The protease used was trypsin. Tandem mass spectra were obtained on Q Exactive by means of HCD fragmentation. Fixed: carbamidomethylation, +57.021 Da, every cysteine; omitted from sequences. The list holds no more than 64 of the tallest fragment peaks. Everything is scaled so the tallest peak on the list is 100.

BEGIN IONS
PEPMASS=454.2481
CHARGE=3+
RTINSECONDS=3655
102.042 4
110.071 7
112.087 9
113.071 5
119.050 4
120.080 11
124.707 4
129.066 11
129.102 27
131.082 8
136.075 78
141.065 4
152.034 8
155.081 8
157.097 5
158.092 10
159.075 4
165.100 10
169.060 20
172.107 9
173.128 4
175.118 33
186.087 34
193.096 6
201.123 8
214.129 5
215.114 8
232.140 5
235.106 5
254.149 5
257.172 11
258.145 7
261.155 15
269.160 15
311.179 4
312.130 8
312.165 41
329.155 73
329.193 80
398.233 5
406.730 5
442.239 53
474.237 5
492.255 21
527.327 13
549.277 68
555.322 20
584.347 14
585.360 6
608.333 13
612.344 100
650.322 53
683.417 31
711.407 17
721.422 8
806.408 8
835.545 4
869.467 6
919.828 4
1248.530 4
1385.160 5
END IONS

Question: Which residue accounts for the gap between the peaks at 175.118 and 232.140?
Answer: It works out to 57.022, which fits glycine (G) (residue mass 57.021).

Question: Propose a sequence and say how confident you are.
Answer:
  RGDIIGVTGYPGR (prob. 0.99)

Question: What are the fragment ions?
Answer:
112.087: R-NH3 immonium
129.102: int. GV-CO
131.082: int. TG-CO
136.075: Y immonium
141.065: int. TG-H2O
155.081: int. PG
157.097: int. GV
158.092: y1-NH3
159.075: int. TG
165.100: y3++
173.128: int. VT-CO
175.118: y1
201.123: int. VT
214.129: b2
215.114: y2-NH3
232.140: y2
258.145: int. GVT
269.160: b5-H2O++
311.179: y3-H2O
312.130: b3-NH3
312.165: y3-NH3
329.155: b3
329.193: y3
406.730: b8++
442.239: b4
492.255: y4
527.327: a5
549.277: y5
555.322: b5
584.347: a6
612.344: b6
650.322: y6
683.417: a7
711.407: b7
806.408: y8

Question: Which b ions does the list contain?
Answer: b2, b3, b4, b5, b6, b7 and b8.

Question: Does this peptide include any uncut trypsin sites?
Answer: The chain stayed uncut after R1, which makes 1.

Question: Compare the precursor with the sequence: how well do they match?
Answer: The m/z calculates to 454.2492, so the error is -2.5 ppm.